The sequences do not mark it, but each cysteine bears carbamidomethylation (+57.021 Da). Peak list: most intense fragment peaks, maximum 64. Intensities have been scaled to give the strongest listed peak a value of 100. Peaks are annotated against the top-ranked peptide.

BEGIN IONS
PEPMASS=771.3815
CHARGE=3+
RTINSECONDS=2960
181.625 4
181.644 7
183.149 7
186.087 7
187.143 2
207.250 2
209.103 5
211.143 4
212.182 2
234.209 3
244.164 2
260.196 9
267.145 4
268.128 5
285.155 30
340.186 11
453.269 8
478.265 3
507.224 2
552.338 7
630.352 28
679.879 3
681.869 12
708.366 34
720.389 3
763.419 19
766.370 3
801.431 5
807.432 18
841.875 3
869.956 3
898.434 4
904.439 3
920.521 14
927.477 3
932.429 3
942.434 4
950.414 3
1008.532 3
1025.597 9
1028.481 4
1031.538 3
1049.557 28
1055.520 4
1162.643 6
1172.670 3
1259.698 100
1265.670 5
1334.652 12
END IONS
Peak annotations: 681.869 = y12++, 260.196 = y2, 1265.670 = y11, 1055.520 = y9, 942.434 = y8, 869.956 = y16++, 950.414 = b9
Putative peptide: PSEM[+15.9949]LSTTSPPILDHISDDLK - medium, 80% / none of these - very low, 20%

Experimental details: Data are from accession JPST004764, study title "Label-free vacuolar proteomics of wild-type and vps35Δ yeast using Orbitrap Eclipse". Origin (species): Saccharomyces cerevisiae. Recorded for this sample: strain: BY4741; material: isolated vacuoles; genotype: vps35 deletion; time: stationary phase. Proteins were cut into peptides with trypsin. Fragmentation: HCD; instrument: Orbitrap Eclipse.